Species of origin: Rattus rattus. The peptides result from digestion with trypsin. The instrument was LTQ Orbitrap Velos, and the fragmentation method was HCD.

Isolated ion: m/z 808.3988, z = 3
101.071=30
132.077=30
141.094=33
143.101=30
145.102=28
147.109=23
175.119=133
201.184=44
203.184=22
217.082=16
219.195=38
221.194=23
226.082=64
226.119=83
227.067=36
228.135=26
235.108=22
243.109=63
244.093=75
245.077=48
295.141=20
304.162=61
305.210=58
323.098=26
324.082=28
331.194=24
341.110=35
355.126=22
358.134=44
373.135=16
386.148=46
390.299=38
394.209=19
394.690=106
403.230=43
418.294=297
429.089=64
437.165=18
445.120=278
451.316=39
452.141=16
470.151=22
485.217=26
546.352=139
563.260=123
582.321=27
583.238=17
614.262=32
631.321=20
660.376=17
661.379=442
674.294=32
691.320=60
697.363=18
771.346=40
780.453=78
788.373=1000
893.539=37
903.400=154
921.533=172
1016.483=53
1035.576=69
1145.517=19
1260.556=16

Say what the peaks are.
y1	175.119
y2	304.162
y3	403.230
y4	563.260
y5	691.320
y6	788.373
y6++	394.690
y7	903.400
y8	1016.483
y9	1145.517
y10	1260.556
b1	418.294
b2	546.352
b3	661.379
b5	921.533
b6	1035.576
y5-NH3	674.294
y6-NH3	771.346
a1	390.299
a5	893.539
int DE-CO	217.082
int PQ	226.119
int DE-H2O	227.067
int LN	228.135
int NQ	243.109
int QD	244.093
int DE	245.077
int QDE-H2O	355.126
int NQD	358.134
int QDE	373.135
int PQC(+57.02)	386.148
int PQC(+57.02)V	485.217
int PQC(+57.02)VE	614.262
imm. Q	101.071
whole tag	305.210

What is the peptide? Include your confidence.
#1 (+304.21)-IQDFLNQDELDPQC(+57.02)VER | 0.99